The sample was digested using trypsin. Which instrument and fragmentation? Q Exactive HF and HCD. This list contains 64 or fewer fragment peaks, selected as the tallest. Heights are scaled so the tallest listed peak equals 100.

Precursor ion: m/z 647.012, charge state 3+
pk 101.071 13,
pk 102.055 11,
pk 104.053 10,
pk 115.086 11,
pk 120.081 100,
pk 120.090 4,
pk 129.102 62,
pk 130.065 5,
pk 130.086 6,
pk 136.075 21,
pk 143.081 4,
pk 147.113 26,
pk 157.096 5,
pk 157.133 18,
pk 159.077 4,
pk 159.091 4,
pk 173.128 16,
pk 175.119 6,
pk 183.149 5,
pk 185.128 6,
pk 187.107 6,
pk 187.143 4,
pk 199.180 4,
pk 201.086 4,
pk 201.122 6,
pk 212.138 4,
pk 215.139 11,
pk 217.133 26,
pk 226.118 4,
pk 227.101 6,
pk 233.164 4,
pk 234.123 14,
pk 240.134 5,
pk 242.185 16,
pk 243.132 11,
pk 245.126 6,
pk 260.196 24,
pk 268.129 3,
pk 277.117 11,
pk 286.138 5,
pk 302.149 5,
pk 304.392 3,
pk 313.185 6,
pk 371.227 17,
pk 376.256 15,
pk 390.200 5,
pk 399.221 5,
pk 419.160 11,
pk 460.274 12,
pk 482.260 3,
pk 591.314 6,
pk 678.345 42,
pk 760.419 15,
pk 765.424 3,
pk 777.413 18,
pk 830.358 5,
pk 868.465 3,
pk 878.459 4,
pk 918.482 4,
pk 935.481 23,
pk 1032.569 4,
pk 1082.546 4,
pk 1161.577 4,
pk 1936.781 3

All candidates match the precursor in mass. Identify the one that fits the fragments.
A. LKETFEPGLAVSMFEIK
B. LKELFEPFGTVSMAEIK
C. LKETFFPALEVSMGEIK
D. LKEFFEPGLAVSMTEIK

B, i.e. LKELFEPFGTVSMAEIK. Number of matched b and y ions: 4 for A, 12 for B, 4 for C and 5 for D.

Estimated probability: 0.99
Ions assigned: E immonium at 102.055, M immonium at 104.053, F immonium at 120.081, y1-H2O at 129.102, y1-NH3 at 130.086, y1 at 147.113, internal-GT at 159.077, internal-TV-CO at 173.128, internal-VS at 187.107, internal-AE at 201.086, internal-TV at 201.122, internal-EL-CO at 215.139, internal-PF-CO at 217.133, internal-EP at 227.101, b2 at 242.185, internal-EL at 243.132, internal-PF at 245.126, y2 at 260.196, internal-FE at 277.117, internal-PFG at 302.149, b3 at 371.227, internal-ELF at 390.200, internal-SMAE at 419.160, y4 at 460.274, y5 at 591.314, y6 at 678.345, b6 at 760.419, y7 at 777.413, y8 at 878.459, y9 at 935.481, y10 at 1082.546